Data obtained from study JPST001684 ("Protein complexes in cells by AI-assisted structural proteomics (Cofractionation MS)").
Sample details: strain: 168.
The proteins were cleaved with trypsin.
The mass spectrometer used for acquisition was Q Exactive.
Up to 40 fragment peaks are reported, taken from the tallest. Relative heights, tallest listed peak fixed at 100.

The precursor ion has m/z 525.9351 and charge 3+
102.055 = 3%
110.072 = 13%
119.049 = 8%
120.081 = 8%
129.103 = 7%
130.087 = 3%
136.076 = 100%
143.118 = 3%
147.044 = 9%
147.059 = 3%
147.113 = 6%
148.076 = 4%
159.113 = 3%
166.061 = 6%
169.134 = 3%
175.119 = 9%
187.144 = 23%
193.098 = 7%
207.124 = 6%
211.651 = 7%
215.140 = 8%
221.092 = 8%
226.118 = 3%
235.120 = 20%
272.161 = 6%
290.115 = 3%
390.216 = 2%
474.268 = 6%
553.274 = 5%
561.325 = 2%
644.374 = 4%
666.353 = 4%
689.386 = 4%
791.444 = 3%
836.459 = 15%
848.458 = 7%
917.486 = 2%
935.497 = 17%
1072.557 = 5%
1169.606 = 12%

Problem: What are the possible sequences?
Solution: YGSVPHSGFGLGLER - almost certain, 99%

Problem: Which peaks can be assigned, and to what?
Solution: imm E = 102.055, imm H = 110.072, imm F = 120.081, imm Y = 136.076, y1 = 175.119, a2 = 193.098, PH-28 internal = 207.124, b2 = 221.092, PH internal = 235.120, b3-18 = 290.115, y4 = 474.268, y6 = 644.374, y7 = 791.444, y8 = 848.458, y9-18 = 917.486, y9 = 935.497, y10 = 1072.557, y11 = 1169.606

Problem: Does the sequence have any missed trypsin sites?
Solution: Missed sites: 0.

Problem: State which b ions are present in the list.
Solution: b2.